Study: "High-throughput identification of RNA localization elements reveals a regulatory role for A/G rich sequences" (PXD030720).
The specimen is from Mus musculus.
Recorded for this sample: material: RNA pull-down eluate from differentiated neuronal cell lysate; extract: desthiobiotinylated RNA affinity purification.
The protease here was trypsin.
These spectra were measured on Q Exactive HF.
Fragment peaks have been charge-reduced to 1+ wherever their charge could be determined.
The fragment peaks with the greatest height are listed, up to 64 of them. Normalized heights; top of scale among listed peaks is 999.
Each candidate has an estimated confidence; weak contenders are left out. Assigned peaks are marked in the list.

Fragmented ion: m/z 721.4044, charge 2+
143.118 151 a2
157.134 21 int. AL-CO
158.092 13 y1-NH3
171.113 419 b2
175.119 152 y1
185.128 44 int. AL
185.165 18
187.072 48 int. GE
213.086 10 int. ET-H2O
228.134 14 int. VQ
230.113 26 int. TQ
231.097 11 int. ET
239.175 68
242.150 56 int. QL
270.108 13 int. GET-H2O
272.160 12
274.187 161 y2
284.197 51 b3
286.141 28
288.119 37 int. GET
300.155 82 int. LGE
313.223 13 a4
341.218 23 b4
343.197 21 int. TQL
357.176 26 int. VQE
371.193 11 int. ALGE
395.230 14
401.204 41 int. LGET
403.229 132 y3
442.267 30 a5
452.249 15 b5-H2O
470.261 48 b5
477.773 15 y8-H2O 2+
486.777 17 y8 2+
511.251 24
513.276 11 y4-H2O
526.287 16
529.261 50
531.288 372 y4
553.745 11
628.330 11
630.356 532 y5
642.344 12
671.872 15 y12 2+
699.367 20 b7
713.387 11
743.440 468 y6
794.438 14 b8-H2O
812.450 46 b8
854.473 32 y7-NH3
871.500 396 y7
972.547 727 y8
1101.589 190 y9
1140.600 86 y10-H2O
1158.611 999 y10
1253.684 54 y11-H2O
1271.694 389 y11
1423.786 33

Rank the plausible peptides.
{"VALGETQLVQEVR": 0.99}

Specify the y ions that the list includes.
y1, y2, y3, y4, y5, y6, y7, y8, y9, y10, y11 and y12.

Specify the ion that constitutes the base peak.
Ion y10 is the peak at m/z 1158.611: the last 10 residues (GETQLVQEVR), charge 1+.

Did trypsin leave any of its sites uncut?
Zero missed sites.